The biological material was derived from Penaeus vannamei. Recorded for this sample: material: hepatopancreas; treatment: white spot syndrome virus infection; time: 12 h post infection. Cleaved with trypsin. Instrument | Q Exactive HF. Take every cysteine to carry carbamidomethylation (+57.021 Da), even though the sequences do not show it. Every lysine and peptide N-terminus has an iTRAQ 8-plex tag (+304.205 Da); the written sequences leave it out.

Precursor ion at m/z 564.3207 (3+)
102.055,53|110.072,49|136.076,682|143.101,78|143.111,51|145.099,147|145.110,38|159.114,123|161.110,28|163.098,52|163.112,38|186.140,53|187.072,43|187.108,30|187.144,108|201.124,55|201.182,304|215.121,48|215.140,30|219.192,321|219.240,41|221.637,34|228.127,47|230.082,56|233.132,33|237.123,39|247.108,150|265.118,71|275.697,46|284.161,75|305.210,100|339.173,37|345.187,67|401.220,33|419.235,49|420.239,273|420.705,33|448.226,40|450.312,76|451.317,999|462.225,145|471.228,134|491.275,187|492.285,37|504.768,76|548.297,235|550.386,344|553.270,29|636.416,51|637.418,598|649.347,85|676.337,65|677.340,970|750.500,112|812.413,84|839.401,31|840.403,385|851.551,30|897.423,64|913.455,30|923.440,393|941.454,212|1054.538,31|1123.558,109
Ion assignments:
- Imm-E, 102.055
- Imm-Y, 136.076
- internal SV-CO, 159.114
- internal GE, 187.072
- internal SV, 187.108
- internal TL-CO, 187.144
- internal LS, 201.124
- internal TL, 215.140
- internal YT-CO, 237.123
- internal YT-H2O, 247.108
- internal YT, 265.118
- y2²⁺, 275.697
- whole tag, 305.210
- b1, 420.239
- y1, 451.317
- b2, 491.275
- b3, 548.297
- y2, 550.386
- y3, 637.418
- a4, 649.347
- b4, 677.340
- y4, 750.500
- a5, 812.413
- b5, 840.403
- y5, 851.551
- a6, 913.455
- b6-H2O, 923.440
- b6, 941.454
- b7, 1054.538
- b8-H2O, 1123.558
Sequence: DAGEYTLSVK
P(correct): 99%
Formula: C61[13C]14H123N17[15N]2O24; Precursor error: +0.2 ppm; Bonds covered: 9 of 9; Order not shown by the fragments: none